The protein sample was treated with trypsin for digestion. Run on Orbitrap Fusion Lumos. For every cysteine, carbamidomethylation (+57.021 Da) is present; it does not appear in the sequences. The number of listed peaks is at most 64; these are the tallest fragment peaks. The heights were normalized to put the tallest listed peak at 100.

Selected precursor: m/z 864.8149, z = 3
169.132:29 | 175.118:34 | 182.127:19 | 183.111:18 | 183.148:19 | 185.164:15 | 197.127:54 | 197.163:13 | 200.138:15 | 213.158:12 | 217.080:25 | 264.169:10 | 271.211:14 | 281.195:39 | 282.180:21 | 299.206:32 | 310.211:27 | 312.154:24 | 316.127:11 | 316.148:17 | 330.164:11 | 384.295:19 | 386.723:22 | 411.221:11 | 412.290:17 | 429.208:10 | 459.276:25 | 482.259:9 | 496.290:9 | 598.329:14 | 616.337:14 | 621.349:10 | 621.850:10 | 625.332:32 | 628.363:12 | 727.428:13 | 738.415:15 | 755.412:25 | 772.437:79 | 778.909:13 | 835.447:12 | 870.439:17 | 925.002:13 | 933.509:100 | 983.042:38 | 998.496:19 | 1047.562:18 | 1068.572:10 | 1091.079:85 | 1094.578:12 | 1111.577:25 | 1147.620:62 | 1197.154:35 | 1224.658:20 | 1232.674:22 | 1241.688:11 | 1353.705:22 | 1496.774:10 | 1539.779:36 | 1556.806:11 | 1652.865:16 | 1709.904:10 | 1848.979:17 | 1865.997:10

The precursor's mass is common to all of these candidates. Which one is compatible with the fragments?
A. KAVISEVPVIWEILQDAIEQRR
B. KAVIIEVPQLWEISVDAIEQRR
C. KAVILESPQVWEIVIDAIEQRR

Answer: A (KAVISEVPVIWEILQDAIEQRR).

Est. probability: 0.99
Labelled peaks: 175.118 y1 +R, 459.276 y3 +QR, 772.437 y6 +AIE, 386.723 y6++, 1241.688 y10, 621.349 y10++, 1556.806 y12 +WE, 778.909 y12++, 835.447 y13++ +I, 1865.997 y15 +PV, 933.509 y15++, 983.042 y16++ +V, 1047.562 y17++ +E, 1091.079 y18++ +S, 1147.620 y19++ +I, 1197.154 y20++ +V, 1232.674 y21++ +A, 200.138 b2 +KA, 299.206 b3 +V, 412.290 b4 +I, 628.363 b6 +SE, 727.428 b7 +V, 755.412 y6-NH3, 870.439 y7-NH3, 998.496 y8-NH3, 1111.577 y9-NH3, 1224.658 y10-NH3, 1353.705 y11-NH3, 1539.779 y12-NH3, 1652.865 y13-NH3, 1848.979 y15-NH3, 925.002 y15-NH3++, 182.127 b2-H2O, 183.111 b2-NH3, 281.195 b3-H2O, 282.180 b3-NH3, 271.211 a3, 384.295 a4, 169.132 internal VP-CO, 185.164 internal VI-CO, 197.127 internal VP, 213.158 internal VI, 217.080 internal SE, 310.211 internal PVI, 312.154 internal ISE-H2O, 316.127 internal WE, 316.148 internal SEV, 330.164 internal ISE, 429.208 internal IWE, 496.290 internal PVIW, 625.332 internal PVIWE, 738.415 internal PVIWEI, 621.850 y10++ M+1